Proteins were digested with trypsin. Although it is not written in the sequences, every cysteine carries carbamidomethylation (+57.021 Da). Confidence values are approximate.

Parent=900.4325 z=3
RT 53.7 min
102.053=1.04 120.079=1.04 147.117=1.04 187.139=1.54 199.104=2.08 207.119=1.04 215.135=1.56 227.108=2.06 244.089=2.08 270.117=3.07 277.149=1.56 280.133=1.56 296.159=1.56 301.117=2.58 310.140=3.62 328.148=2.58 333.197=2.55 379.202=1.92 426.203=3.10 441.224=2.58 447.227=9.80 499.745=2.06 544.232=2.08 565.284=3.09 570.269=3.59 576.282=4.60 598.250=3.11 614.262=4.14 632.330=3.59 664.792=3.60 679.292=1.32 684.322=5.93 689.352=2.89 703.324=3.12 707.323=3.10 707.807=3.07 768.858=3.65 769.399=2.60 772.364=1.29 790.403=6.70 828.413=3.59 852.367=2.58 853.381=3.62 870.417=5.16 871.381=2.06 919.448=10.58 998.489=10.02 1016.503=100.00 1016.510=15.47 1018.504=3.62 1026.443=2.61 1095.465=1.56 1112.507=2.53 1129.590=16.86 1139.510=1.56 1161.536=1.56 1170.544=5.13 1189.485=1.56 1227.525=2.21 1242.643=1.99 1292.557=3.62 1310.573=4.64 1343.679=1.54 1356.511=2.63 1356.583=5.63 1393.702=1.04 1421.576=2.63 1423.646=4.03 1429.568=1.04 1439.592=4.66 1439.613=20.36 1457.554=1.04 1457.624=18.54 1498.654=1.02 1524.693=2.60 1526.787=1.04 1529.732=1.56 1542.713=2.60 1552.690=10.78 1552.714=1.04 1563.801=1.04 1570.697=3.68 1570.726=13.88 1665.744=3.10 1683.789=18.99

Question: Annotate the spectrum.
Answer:
- 333.197: y2
- 447.227: y3
- 576.282: y4
- 689.352: y5
- 790.403: y6
- 919.448: y7
- 1016.503: y8
- 1129.590: y9
- 632.330: b5
- 1026.443: b8
- 1227.525: b11
- 614.262: b11²⁺
- 1356.583: b12
- 1457.624: b13
- 1570.697: b14
- 1683.789: b15
- 280.133: y4-NH3²⁺
- 998.489: y8-H2O
- 499.745: y8-H2O²⁺
- 828.413: y15-H2O²⁺
- 1095.465: b9-H2O
- 1439.613: b13-H2O
- 1552.690: b14-H2O
- 1542.713: a14
- 244.089: int EN
- 310.140: int PET-H2O
- 328.148: int PET
- 684.322: int PETLEN
- 102.053: immonium E
- 120.079: immonium F

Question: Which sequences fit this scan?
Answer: FPHLHSCFSGGETLLPETLENWK (almost certain)

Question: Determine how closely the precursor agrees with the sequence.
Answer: That is an error of -3.4 ppm, since the calculated m/z is 900.4356.

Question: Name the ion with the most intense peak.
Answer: m/z 1016.503 represents y8, namely the last 8 residues (PETLENWK), charge 1+.

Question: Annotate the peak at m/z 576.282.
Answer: The peak at m/z 576.282 is assigned to y4, which represents the last 4 residues (ENWK), charge 1+.